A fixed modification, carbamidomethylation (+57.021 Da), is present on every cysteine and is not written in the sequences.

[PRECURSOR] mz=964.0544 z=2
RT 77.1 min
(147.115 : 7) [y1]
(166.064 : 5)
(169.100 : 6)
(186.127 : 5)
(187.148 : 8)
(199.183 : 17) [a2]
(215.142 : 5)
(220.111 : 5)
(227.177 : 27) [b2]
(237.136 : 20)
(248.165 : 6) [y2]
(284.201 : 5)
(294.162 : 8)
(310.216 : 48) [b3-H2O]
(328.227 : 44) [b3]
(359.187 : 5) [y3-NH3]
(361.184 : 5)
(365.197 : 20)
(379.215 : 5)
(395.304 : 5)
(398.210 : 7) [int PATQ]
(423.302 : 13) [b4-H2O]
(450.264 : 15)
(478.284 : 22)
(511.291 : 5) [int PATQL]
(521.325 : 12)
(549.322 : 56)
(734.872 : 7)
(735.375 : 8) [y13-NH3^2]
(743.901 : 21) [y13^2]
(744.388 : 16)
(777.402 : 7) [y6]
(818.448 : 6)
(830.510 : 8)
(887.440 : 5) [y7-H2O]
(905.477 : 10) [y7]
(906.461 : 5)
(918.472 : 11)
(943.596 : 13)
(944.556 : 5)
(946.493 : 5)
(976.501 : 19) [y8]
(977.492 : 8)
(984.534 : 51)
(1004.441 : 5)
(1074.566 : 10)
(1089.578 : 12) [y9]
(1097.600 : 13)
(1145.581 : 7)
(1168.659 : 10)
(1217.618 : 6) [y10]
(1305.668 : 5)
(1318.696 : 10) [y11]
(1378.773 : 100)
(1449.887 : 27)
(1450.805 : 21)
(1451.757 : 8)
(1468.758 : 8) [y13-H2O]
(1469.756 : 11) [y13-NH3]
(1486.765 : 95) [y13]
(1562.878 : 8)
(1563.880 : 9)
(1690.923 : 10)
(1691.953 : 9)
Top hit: IITIPATQLAQCQLQTK
Probability correct: 99%
Modifications: only the fixed ones
Molecular formula: C84H147N23O26S
Theoretical neutral mass: 1926.0608 Da
Error: +17.3 ppm
Matched intensity: 40%
From protein: ETS-related transcription factor Elf-2 (ELF2, Q15723)
Species: Homo sapiens
Residues whose order the peaks leave open: P5-A6, C12-Q15

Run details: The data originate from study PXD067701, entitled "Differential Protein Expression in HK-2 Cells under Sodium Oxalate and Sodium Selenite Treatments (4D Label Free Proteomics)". The sample material stems from Homo sapiens. Experimental condition: strain: HK-2; material: cells. Digested with trypsin. Data were collected with HCD fragmentation on Q Exactive.